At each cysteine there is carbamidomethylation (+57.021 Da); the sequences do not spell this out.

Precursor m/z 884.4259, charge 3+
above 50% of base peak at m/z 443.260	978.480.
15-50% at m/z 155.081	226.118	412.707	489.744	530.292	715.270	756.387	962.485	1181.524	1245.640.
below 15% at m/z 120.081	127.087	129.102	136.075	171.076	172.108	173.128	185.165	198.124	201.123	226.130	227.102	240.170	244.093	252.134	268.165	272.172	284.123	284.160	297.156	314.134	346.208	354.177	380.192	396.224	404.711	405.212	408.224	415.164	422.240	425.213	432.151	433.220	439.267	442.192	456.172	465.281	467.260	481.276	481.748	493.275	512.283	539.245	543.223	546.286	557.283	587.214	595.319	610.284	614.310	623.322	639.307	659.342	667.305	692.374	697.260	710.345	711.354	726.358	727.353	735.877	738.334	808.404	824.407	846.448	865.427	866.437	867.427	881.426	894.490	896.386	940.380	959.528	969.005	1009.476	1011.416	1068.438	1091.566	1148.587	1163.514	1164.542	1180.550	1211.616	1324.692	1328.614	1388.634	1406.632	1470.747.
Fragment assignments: 272.172 [y(2)]; 727.353 [y(7)]; 824.407 [y(8)]; 412.707 [y(8)^2+]; 881.426 [y(9)]; 978.480 [y(10)]; 489.744 [y(10)^2+]; 1091.566 [y(11)]; 546.286 [y(11)^2+]; 1148.587 [y(12)]; 1245.640 [y(13)]; 623.322 [y(13)^2+]; 1470.747 [y(16)]; 735.877 [y(16)^2+]; 969.005 [y(22)^2+]; 456.172 [b(5)]; 587.214 [b(6)]; 715.270 [b(8)]; 940.380 [b(11)]; 1011.416 [b(12)]; 1068.438 [b(13)]; 1181.524 [b(14)]; 1406.632 [b(17)]; 697.260 [b(8)-H2O]; 1163.514 [b(14)-H2O]; 1388.634 [b(17)-H2O]; 127.087 [internal PG-CO]; 155.081 [internal PG]; 226.118 [internal GAP]; 252.134 [internal PGP]; 268.165 [internal GLP]; 284.123 [internal PGE]; 297.156 [internal APGA]; 354.177 [internal PGAAG]; 380.192 [internal PGAPG]; 415.164 [internal PGEM]; 422.240 [internal PGLPG]; 467.260 [internal PGAAGL]; 493.275 [internal PGAPGL]; 543.223 [internal PGEMGA]
Interpretation: GDPGEMGAPGAAGLPGAPGLPGPPGPM(ox)GPR
How sure: 60%
Other contenders: GDPGEMGAPGAAGLPGAPGLPGPP(ox)GPMGPR (confidence 35%)
From protein: Cuticle collagen 1-like (LOC116299669, A0A6P8IDG1); Position in protein: 125-154

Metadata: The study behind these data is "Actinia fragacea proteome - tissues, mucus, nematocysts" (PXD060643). Derived from Actinia fragacea. Recorded for this sample: extract: SDT buffer protein extract, trypsin digest. Proteolytic enzyme: trypsin. Instrument: Q Exactive HF.